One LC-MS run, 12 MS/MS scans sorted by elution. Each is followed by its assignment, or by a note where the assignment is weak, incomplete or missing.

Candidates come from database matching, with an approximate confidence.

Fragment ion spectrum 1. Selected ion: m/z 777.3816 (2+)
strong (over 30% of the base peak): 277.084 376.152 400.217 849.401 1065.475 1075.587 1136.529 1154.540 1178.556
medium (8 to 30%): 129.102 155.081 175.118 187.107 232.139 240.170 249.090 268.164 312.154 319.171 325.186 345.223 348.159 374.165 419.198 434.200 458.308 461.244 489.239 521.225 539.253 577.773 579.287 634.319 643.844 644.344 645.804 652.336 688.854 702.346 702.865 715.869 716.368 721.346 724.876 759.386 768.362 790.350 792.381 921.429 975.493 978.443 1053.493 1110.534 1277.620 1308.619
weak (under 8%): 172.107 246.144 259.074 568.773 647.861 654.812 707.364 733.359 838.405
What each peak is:
246.144 y3 +LGG
400.217 y5 +PG
539.253 b6
652.336 b7 +I
838.405 b9 +GE
1053.493 b11 +TN
1154.540 b12 +T
577.773 b12 2+
1308.619 b14 +PG
654.812 b14 2+
733.359 y16-NH3 2+
634.319 b7-H2O
921.429 b10-H2O
1136.529 b12-H2O
568.773 b12-H2O 2+
645.804 b14-H2O 2+
702.346 b15-H2O 2+
768.362 precursor-H2O 2+
268.164 int PGL
325.186 int PGLG
Ranking:
1) ASATAHIGETNTPGLGG: fairly high, 85%
Share of listed intensity explained: 32%
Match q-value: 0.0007

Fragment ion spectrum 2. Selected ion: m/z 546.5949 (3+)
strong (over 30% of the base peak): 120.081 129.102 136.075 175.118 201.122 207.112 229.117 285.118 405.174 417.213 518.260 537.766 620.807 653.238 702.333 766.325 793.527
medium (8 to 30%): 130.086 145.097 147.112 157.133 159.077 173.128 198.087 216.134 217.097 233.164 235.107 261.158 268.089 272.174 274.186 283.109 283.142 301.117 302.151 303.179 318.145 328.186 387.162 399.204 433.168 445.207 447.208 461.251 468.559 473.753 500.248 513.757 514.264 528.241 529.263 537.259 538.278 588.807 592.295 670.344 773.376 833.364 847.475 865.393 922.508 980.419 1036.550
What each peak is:
175.118 y1 +R
274.186 y2 +V
922.508 y7
1036.550 y8 +N
592.295 y9 2+ +M(+15.99)
620.807 y10 2+ +G
702.333 y11 2+ +Y
468.559 y11 3+
235.107 b2 +SF
588.807 y10-CH4SO 2+
217.097 b2-H2O
207.112 a2
120.081 imm. F
136.075 imm. Y
Ranking:
1) SFYGM(+15.99)NSNYK(+57.02)VVR: medium, 70%

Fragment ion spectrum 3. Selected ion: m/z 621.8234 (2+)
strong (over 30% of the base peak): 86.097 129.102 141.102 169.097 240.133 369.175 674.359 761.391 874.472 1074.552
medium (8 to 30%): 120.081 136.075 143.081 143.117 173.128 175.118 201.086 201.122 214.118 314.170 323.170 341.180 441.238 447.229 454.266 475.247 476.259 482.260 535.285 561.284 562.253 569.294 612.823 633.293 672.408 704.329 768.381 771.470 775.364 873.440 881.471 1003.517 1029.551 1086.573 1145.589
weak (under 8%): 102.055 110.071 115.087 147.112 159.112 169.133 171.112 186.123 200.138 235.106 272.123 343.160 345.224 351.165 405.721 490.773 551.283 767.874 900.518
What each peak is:
175.118 y1 +R
476.259 y4 +PFG
674.359 y6 +PT
761.391 y7 +S
874.472 y8 +L
1003.517 y9 +E
1074.552 y10 +A
1145.589 y11 +A
169.097 b2 +PA
240.133 b3 +A
369.175 b4 +E
482.260 b5 +L
569.294 b6 +S
351.165 b4-H2O
551.283 b6-H2O
141.102 a2
341.180 a4
454.266 a5
612.823 precursor-H2O 2+
115.087 int AA-CO
143.081 int AA
173.128 int LS-CO
201.086 int AE
201.122 int LS
272.123 int AAE
314.170 int AEL
86.097 imm. L/I
102.055 imm. E
120.081 imm. F
Ranking:
1) PAAELSPTPFGR: high, 99%
Share of listed intensity explained: 68%
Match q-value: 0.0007

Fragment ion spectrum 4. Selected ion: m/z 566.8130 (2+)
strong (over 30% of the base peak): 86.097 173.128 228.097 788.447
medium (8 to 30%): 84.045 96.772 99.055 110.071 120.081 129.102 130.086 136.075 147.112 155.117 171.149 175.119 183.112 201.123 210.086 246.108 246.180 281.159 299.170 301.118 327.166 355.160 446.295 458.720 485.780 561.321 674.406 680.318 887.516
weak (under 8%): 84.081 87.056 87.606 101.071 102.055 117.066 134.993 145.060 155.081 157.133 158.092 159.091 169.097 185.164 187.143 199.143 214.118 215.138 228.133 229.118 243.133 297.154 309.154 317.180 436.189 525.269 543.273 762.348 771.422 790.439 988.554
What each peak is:
147.112 y1 +K
246.180 y2 +V
446.295 y4 +SL
561.321 y5 +D
674.406 y6 +L
788.447 y7 +N
887.516 y8 +V
988.554 y9 +T
145.060 b2 +GS
246.108 b3 +T
129.102 y1-H2O
130.086 y1-NH3
771.422 y7-NH3
485.780 y9-H2O 2+
228.097 b3-H2O
327.166 b4-H2O
117.066 a2
173.128 int TV-CO
183.112 int TV-H2O
201.123 int TV
214.118 int VN
228.133 int NL
229.118 int LD
84.081 imm. K-NH3
86.097 imm. L/I
87.056 imm. N
Ranking:
1) GSTVNLDSLVK: high, 99%
Share of listed intensity explained: 63%
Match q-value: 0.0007

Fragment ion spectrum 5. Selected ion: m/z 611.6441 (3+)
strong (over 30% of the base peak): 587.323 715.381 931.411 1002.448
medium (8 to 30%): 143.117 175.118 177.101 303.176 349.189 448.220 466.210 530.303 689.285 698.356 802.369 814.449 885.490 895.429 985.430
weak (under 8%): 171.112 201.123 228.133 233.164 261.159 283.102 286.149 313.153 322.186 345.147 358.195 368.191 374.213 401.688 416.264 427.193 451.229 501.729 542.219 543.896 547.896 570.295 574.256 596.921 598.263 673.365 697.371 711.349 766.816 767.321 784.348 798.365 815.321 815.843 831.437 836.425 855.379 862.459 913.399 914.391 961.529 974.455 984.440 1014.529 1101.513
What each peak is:
175.118 y1 +R
303.176 y2 +Q
416.264 y3 +I
530.303 y4 +N
587.323 y5 +G
715.381 y6 +Q
358.195 y6 2+
814.449 y7 +V
885.490 y8 +A
1014.529 y9 +E
261.159 b2 +FL
286.149 y2-NH3
570.295 y5-NH3
698.356 y6-NH3
1101.513 b10-NH3
233.164 a2
143.117 int AV-CO
171.112 int AV
201.123 int LS
228.133 int VQ
Ranking:
1) FLSQN(+0.98)DLEAVQGNIQR: low, 55%
2) FLSQ(+0.98)NDLEAVQGNIQR: very low, 20%
3) FLSQNDLEAVQGNIQR as its M+1 isotope: very low, 10%

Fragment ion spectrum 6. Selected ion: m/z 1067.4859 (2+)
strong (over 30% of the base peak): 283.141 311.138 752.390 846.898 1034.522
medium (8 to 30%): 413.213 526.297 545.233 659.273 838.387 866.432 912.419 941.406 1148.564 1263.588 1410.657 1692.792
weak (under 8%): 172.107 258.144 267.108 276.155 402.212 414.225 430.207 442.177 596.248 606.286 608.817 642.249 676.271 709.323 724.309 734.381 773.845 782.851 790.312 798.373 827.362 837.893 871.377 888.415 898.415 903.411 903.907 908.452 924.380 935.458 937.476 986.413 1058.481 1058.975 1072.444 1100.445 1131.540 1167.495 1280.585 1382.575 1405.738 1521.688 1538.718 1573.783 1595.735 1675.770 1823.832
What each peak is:
752.390 y6
866.432 y7 +N
937.476 y8 +A
1034.522 y9 +P
1148.564 y10 +N
1263.588 y11 +D
1410.657 y12 +F
1538.718 y13 +Q
1595.735 y14 +G
798.373 y14 2+
1692.792 y15 +P
846.898 y15 2+
1823.832 y16 +M
912.419 y16 2+
311.138 b2 +YF
442.177 b3 +M
596.248 b5 +PG
724.309 b6 +Q
871.377 b7 +F
986.413 b8 +D
1100.445 b9 +N
1382.575 b12 +PAN
734.381 y6-H2O
1131.540 y10-NH3
1521.688 y13-NH3
1675.770 y15-NH3
837.893 y15-H2O 2+
838.387 y15-NH3 2+
903.411 y16-H2O 2+
903.907 y16-NH3 2+
283.141 a2
1072.444 a9
1058.481 precursor-H2O 2+
1058.975 precursor-NH3 2+
430.207 int PGQF
659.273 int PGQFDN
Ranking:
1) YFMPGQFDNPANPE(-18.01)IHFK: low, 60%

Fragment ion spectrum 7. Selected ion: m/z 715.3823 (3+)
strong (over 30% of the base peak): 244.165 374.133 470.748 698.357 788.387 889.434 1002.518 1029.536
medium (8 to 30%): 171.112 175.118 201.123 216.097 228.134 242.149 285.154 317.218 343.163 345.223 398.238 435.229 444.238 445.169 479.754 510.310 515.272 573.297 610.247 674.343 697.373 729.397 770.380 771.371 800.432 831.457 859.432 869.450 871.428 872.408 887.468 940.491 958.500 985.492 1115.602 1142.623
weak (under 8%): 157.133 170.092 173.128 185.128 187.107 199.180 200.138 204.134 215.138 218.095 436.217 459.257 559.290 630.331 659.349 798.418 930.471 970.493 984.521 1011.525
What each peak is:
244.165 y2 +PK
459.257 y4 +SQ
573.297 y5 +N
674.343 y6 +T
788.387 y7 +N
889.434 y8 +T
1002.518 y9 +I
1115.602 y10 +L
171.112 b2 +AV
242.149 b3 +A
729.397 b7
800.432 b8 +A
887.468 b9 +S
444.238 b9 2+
958.500 b10 +A
479.754 b10 2+
1029.536 b11 +A
515.272 b11 2+
1142.623 b12 +L
770.380 y7-H2O
871.428 y8-H2O
872.408 y8-NH3
436.217 y8-H2O 2+
985.492 y9-NH3
869.450 b9-H2O
435.229 b9-H2O 2+
940.491 b10-H2O
470.748 b10-H2O 2+
1011.525 b11-H2O
157.133 int AI-CO
185.128 int AI
200.138 int K(+27.99)A-CO
215.138 int IT
216.097 int TN
228.134 int K(+27.99)A
Ranking:
1) AVAIM(+15.99)K(+27.99)AASAALITNTNSQPK: low, 40%

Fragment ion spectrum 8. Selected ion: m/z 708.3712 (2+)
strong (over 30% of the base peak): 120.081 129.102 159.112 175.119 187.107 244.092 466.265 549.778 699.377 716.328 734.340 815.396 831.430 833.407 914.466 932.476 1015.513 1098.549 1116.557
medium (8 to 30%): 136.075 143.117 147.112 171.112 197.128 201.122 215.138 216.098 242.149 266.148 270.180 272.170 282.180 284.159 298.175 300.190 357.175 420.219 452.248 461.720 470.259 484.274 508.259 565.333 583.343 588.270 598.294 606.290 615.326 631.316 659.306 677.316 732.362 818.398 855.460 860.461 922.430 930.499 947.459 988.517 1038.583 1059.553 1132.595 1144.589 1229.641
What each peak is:
175.119 y1 +R
420.219 y4 +SAS
677.316 y7 +AAD
734.340 y8 +G
833.407 y9 +V
932.476 y10 +V
1015.513 y11 +T(-18.01)
508.259 y11 2+
1116.557 y12 +T
1229.641 y13 +I
615.326 y13 2+
187.107 b2 +SV
300.190 b3 +I
484.274 b5 +TT(-18.01)
583.343 b6 +V
588.270 y6-H2O
659.306 y7-H2O
716.328 y8-H2O
815.396 y9-H2O
914.466 y10-H2O
1098.549 y12-H2O
549.778 y12-H2O 2+
282.180 b3-H2O
466.265 b5-H2O
565.333 b6-H2O
159.112 a2
197.128 int IT-H2O
215.138 int IT
266.148 int TT(-18.01)V-H2O
284.159 int TT(-18.01)V
298.175 int ITT(-18.01)
Ranking:
1) SVITT(-18.01)VVGAADSASR: fairly high, 85%
Share of listed intensity explained: 60%
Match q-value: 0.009

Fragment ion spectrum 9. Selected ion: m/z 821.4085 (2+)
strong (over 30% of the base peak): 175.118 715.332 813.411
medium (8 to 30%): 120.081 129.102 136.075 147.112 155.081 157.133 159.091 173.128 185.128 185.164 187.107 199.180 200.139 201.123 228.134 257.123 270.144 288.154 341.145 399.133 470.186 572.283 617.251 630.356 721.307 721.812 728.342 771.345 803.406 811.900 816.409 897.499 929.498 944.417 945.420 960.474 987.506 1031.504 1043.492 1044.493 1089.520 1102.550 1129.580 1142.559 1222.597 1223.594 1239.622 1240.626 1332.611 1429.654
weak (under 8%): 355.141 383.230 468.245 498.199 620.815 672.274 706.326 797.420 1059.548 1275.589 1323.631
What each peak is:
147.112 y1 +K
468.245 y4 +FSS
813.411 y7 +PFT
960.474 y8 +F
1089.520 y9 +E
1275.589 y11 +GE
1332.611 y12 +G
1429.654 y13 +P
715.332 y13 2+
129.102 y1-H2O
706.326 y13-H2O 2+
185.164 a2
341.145 int PGGE
470.186 int PGGEE
617.251 int PGGEEF
120.081 imm. F
Ranking:
1) LVPGGEEFPFTFSSK: high, 99%
Share of listed intensity explained: 32%
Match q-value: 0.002

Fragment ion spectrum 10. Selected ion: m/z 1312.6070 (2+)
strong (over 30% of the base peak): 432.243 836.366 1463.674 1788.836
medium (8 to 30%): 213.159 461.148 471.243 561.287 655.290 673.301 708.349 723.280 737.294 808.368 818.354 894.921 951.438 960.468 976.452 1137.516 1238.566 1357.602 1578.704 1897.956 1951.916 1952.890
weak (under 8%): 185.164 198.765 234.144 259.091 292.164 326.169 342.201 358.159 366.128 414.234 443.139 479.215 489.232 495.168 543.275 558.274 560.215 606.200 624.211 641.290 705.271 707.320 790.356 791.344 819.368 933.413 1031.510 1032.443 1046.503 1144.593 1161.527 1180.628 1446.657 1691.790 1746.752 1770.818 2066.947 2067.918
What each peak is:
234.144 y2 +SK
432.243 y4 +PT
561.287 y5 +E
708.349 y6 +F
951.438 y8 +N(+0.98)Q
1137.516 y9 +W
1238.566 y10 +T
1463.674 y12 +PQ
1578.704 y13 +D
1691.790 y14 +I
1788.836 y15 +P
894.921 y15 2+
1951.916 y16 +Y
976.452 y16 2+
213.159 b2 +IV
342.201 b3 +E
471.243 b4 +E
558.274 b5 +S
673.301 b6 +D
836.366 b7 +Y
933.413 b8 +P
1046.503 b9 +I
1161.527 b10 +D
414.234 y4-H2O
543.275 y5-H2O
1446.657 y12-NH3
655.290 b6-H2O
818.354 b7-H2O
185.164 a2
808.368 a7
259.091 int EE
326.169 int PID
358.159 int VEE
366.128 int SDY
461.148 int EESD
489.232 int DYPI
495.168 int ESDY
Ranking:
1) IVEESDYPIDPQTWN(+0.98)QFEPTSK: medium, 70%
2) IVEESDYPIDPQTWNQ(+0.98)FEPTSK: very low, 25%

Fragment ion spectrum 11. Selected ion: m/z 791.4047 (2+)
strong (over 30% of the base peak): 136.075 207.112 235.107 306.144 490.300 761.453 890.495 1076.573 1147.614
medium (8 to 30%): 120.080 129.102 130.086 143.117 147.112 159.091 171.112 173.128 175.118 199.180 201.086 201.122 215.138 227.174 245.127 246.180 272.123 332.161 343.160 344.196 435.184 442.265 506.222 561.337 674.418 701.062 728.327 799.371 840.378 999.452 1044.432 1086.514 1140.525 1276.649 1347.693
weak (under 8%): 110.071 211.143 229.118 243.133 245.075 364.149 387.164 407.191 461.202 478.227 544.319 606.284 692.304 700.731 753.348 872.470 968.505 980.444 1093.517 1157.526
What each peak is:
147.112 y1 +K
246.180 y2 +V
490.300 y4 +PF
561.337 y5 +A
674.418 y6 +L
761.453 y7 +S
890.495 y8 +E
1076.573 y9 +W
1147.614 y10 +A
1276.649 y11 +E
1347.693 y12 +A
235.107 b2 +AY
306.144 b3 +A
435.184 b4 +E
506.222 b5 +A
692.304 b6 +W
129.102 y1-H2O
130.086 y1-NH3
207.112 a2
407.191 a4
478.227 a5
173.128 int SL-CO
201.086 int AE
201.122 int SL
245.127 int PF
272.123 int AEA
344.196 int PFV
364.149 int YAE
387.164 int EAW
120.080 imm. F
136.075 imm. Y
159.091 imm. W
Ranking:
1) AYAEAWESLAPFVK: fairly high, 90%
Share of listed intensity explained: 75%
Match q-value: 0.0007

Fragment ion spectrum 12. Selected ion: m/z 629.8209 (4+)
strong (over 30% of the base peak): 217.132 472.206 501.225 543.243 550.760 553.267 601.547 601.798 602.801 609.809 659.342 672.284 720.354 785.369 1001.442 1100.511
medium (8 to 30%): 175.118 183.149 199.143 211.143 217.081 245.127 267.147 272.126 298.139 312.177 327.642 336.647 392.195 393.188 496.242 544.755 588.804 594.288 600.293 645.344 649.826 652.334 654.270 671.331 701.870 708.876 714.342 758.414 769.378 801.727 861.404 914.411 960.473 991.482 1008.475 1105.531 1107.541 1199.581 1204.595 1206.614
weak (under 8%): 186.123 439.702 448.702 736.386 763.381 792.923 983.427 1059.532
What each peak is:
175.118 y1 +R
312.177 y2 +H
472.206 y3 +C(+57.02)
543.243 y4 +A
272.126 y4 2+
672.284 y5 +E
336.647 y5 2+
785.369 y6 +L
393.188 y6 2+
914.411 y7 +E
1001.442 y8 +S
501.225 y8 2+
1100.511 y9 +V
550.760 y9 2+
1199.581 y10 +V
600.293 y10 2+
649.826 y11 2+ +V
671.331 y17 3+
720.354 y18 3+ +F
769.378 y19 3+ +F
801.727 y20 3+ +P
601.547 y20 4+
211.143 b2 +LP
991.482 b8
496.242 b8 2+
609.809 b10 2+ +LN
659.342 b11 2+ +V
708.876 b12 2+ +V
758.414 b13 2+ +V
654.270 y5-H2O
327.642 y5-H2O 2+
448.702 y7-H2O 2+
983.427 y8-H2O
792.923 b14-H2O 2+
183.149 a2
199.143 int VV
217.081 int SE
217.132 int PF-CO
245.127 int PF
392.195 int PFF
601.798 y20 4+ M+1
Ranking:
1) LPFFGEK(+57.02)DLNVVVSELEAC(+57.02)HR: low, 50%
2) LPFFGE(+57.02)KDLNVVVSELEAC(+57.02)HR: very low, 10%
3) LPFFGEKD(+57.02)LNVVVSELEAC(+57.02)HR: very low, 10%

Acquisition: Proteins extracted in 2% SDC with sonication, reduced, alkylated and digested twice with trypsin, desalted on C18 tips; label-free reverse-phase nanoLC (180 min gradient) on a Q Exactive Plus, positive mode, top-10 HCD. Experimental condition: organism: Synechococcus; treatment: cyanophage infection. The sample was digested using trypsin. Frag. method: HCD.